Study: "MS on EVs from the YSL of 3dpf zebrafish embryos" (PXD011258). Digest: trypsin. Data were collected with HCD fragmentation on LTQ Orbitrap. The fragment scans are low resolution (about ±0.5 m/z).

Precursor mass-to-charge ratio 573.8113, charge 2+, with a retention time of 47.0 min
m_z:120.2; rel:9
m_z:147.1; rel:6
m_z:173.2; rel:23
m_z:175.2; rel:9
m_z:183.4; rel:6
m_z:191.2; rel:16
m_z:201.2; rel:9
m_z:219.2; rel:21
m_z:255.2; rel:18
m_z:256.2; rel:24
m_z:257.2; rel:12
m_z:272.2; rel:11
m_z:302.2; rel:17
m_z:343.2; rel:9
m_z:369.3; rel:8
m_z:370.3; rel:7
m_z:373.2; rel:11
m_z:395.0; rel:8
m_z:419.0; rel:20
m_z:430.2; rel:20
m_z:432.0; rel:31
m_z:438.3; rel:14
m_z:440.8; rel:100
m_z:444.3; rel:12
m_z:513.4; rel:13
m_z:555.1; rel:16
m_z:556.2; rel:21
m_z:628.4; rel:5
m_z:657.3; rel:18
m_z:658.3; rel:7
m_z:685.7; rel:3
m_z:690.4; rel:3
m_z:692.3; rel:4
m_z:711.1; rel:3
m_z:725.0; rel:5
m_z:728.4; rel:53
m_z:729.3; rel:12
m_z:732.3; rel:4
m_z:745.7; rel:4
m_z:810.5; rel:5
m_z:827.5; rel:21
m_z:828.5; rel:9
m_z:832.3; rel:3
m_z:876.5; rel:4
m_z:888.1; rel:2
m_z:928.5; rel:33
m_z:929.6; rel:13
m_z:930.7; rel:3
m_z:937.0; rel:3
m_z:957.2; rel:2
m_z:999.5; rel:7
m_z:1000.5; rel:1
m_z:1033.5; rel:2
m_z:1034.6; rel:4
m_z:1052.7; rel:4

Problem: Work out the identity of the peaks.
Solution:
- y1, 147.1
- y3, 373.2
- y4, 430.2
- y6, 657.3
- y7, 728.4
- y8, 827.5
- y9, 928.5
- y10, 999.5
- b2, 219.2
- b10, 1000.5
- y8-NH3, 810.5
- b2-H2O, 201.2
- b3-H2O, 302.2
- a2, 191.2
- y6 isotope, 658.3
- y7 isotope, 729.3
- y8 isotope, 828.5
- y9 isotope, 929.6

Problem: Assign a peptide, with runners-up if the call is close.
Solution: FATVAVQGPEK - confident, 99%

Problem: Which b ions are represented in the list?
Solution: b2 and b10.

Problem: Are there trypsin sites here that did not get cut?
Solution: No missed cleavages.

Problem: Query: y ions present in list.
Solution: y1, y3, y4, y6, y7, y8, y9 and y10.

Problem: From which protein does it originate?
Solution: Myosin heavy chain, fast skeletal muscle (myhz1.3, B8A569), residues 197 to 207 (shared; other genes: 2).